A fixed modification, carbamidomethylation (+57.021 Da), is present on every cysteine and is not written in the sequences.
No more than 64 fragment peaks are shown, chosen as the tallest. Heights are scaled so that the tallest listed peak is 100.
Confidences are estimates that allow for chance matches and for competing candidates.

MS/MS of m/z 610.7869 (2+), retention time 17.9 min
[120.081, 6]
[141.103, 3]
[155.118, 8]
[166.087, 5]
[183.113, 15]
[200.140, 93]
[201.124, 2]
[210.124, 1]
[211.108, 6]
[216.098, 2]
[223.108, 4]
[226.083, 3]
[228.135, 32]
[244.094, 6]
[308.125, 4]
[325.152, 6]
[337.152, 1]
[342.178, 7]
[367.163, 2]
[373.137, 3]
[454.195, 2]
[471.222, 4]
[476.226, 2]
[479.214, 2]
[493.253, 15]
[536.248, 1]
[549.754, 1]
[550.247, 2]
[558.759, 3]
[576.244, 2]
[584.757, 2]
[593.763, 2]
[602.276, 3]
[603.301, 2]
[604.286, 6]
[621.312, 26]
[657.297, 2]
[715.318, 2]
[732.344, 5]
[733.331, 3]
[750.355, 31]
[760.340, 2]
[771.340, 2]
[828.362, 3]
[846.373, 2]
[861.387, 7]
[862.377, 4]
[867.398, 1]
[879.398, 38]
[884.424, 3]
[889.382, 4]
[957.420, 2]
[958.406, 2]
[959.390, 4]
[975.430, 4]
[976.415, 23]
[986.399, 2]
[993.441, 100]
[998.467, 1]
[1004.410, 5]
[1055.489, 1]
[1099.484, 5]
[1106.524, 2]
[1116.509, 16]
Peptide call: NLNEEQRNGF (very strong)
Elemental formula: C50H77N17O19
Theoretical neutral mass: 1219.5582 Da
Share of listed intensity explained: 81%
Bonds covered: 9 of 9
From protein: Immunoglobulin G-binding protein A (spa, P38507)
Protein's organism: Staphylococcus aureus
Cleavage: one end was not made by the enzyme
Fragment annotation: 166.09 y1 +F; 223.11 y2 +G; 337.15 y3 +N; 493.25 y4 +R; 621.31 y5 +Q; 750.36 y6 +E; 879.40 y7 +E; 993.44 y8 +N; 1106.52 y9 +L; 228.14 b2 +NL; 342.18 b3 +N; 471.22 b4 +E; 884.42 b7 +EQR; 998.47 b8 +N; 1055.49 b9 +G; 476.23 y4-NH3; 604.29 y5-NH3; 732.34 y6-H2O; 733.33 y6-NH3; 861.39 y7-H2O; 862.38 y7-NH3; 975.43 y8-H2O; 976.42 y8-NH3; 210.12 b2-H2O; 211.11 b2-NH3; 325.15 b3-NH3; 454.20 b4-NH3; 867.40 b7-NH3; 200.14 a2; 602.28 precursor-NH3++; 216.10 int(NE-CO); 226.08 int(NE-H2O); 244.09 int(NE); 373.14 int(NEE); 120.08 immonium F

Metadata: Derived from Homo sapiens. Recorded for this sample: method: Orbitrap Fusion Lumos, chymotrypsin digest, EThcD. Protein cleavage by chymotrypsin. Acquired with HCD fragmentation.